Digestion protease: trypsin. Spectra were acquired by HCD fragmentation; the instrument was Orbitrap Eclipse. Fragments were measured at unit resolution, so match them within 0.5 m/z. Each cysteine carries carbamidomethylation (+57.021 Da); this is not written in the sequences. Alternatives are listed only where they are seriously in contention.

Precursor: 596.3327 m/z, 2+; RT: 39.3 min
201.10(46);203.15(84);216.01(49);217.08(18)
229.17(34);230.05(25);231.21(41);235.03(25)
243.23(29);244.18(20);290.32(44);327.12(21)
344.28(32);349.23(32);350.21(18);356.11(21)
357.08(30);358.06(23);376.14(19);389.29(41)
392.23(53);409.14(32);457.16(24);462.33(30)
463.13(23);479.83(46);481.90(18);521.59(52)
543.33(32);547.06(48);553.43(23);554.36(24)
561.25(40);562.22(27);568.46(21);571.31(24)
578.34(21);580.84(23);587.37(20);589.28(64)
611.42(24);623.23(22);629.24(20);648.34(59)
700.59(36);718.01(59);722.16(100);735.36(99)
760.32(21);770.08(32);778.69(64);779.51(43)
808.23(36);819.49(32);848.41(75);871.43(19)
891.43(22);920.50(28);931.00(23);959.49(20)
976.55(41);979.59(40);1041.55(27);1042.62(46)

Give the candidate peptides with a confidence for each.
1. TNQLSSVITTK (confidence 99%)

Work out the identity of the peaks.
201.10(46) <unassigned>;203.15(84) <unassigned>;216.01(49) <b2>;217.08(18) <unassigned>
229.17(34) <unassigned>;230.05(25) <unassigned>;231.21(41) <unassigned>;235.03(25) <unassigned>
243.23(29) <unassigned>;244.18(20) <unassigned>;290.32(44) <unassigned>;327.12(21) <b3-NH3>
344.28(32) <unassigned>;349.23(32) <y3>;350.21(18) <unassigned>;356.11(21) <unassigned>
357.08(30) <unassigned>;358.06(23) <unassigned>;376.14(19) <unassigned>;389.29(41) <unassigned>
392.23(53) <unassigned>;409.14(32) <unassigned>;457.16(24) <b4>;462.33(30) <y4>
463.13(23) <unassigned>;479.83(46) <unassigned>;481.90(18) <unassigned>;521.59(52) <unassigned>
543.33(32) <unassigned>;547.06(48) <unassigned>;553.43(23) <unassigned>;554.36(24) <unassigned>
561.25(40) <y5>;562.22(27) <unassigned>;568.46(21) <unassigned>;571.31(24) <unassigned>
578.34(21) <unassigned>;580.84(23) <unassigned>;587.37(20) <parent-H2O^2>;589.28(64) <unassigned>
611.42(24) <unassigned>;623.23(22) <unassigned>;629.24(20) <unassigned>;648.34(59) <y6>
700.59(36) <unassigned>;718.01(59) <unassigned>;722.16(100) <unassigned>;735.36(99) <y7>
760.32(21) <unassigned>;770.08(32) <unassigned>;778.69(64) <unassigned>;779.51(43) <unassigned>
808.23(36) <unassigned>;819.49(32) <unassigned>;848.41(75) <y8>;871.43(19) <unassigned>
891.43(22) <unassigned>;920.50(28) <unassigned>;931.00(23) <unassigned>;959.49(20) <y9-NH3>
976.55(41) <y9>;979.59(40) <unassigned>;1041.55(27) <unassigned>;1042.62(46) <unassigned>